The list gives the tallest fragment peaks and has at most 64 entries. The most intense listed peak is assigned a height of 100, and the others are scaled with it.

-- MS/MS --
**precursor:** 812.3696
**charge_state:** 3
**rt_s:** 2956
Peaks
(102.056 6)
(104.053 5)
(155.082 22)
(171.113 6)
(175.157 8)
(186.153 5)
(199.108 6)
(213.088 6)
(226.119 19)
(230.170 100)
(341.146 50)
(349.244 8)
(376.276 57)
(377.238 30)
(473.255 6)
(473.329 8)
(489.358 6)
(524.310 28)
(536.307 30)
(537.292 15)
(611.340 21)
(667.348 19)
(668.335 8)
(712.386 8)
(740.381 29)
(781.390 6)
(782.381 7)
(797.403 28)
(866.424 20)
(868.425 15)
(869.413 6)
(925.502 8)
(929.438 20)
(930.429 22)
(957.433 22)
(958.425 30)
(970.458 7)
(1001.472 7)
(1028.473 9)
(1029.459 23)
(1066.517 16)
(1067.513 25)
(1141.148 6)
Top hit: [+229.1629]-FFSEGC[+57.0215]APGADPTSN[+0.9840]MC[+57.0215]K[+229.1629] [high, 85%]
Elemental formula: C98[13C]8H161N23[15N]2O34S3 | Theoretical neutral mass: 2434.1009 Da | Intensity explained: 73% | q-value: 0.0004 | Protein match: Serotransferrin (tfa, B8JL43) | Order not fixed by the main ion series: P8-D11
Labelled peaks: {"immonium E": 102.056, "immonium M": 104.053, "int(PG)": 155.082, "int(PT-CO)": 171.113, "int(PT)": 199.108, "int(DP)": 213.088, "int(APG)": 226.119, "cleaved tag": 230.170, "int(PGAD)": 341.146, "a1": 349.244, "y1": 376.276, "b1": 377.238, "b2": 524.310, "y2": 536.307, "b3": 611.340, "y3": 667.348, "a4": 712.386, "b4": 740.381, "y4": 782.381, "b5": 797.403, "y5": 869.413, "a6": 929.438, "b6": 957.433, "y6": 970.458, "b7": 1028.473, "y7": 1067.513}

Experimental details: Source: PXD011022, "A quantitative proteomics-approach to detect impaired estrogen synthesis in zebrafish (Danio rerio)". Source species: Danio rerio. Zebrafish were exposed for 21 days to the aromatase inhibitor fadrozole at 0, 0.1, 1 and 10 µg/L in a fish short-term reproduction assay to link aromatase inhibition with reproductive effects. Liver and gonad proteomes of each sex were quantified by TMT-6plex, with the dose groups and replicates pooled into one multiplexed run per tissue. Cleavage enzyme: trypsin. Measured on Q Exactive.